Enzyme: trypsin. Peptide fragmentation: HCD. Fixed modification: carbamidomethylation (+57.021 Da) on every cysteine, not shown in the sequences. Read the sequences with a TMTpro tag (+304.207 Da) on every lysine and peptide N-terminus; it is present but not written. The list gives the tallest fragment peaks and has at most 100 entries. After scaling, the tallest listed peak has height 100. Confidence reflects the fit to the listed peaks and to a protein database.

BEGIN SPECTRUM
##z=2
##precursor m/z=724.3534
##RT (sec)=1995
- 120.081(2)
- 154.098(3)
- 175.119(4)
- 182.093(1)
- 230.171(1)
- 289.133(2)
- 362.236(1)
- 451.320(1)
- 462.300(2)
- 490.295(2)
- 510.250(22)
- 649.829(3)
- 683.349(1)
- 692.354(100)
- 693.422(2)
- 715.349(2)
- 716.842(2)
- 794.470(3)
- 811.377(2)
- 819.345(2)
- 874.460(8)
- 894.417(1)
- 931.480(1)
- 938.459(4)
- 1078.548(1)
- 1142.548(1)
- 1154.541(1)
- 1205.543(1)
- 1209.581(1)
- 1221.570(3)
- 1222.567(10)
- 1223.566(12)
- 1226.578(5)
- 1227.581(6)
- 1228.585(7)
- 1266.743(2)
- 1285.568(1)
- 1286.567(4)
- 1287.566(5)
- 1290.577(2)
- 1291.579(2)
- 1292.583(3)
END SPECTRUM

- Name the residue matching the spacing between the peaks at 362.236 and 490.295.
  The gap comes to 128.059. The residue that fits is glutamine (Q), residue mass 128.059.

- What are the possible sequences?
  GQM[+15.9949]SVDGFMR (99%)

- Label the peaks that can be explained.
  120.081,Imm-F
175.119,y1
289.133,y2-NH3
362.236,b1
462.300,a2
490.295,b2
510.250,y4
692.354,parent-CH4SO++
715.349,parent-H2O++
811.377,y7
874.460,b6-CH4SO
894.417,y8-CH4SO
931.480,b7-CH4SO
938.459,b6
1078.548,b8-CH4SO
1142.548,b8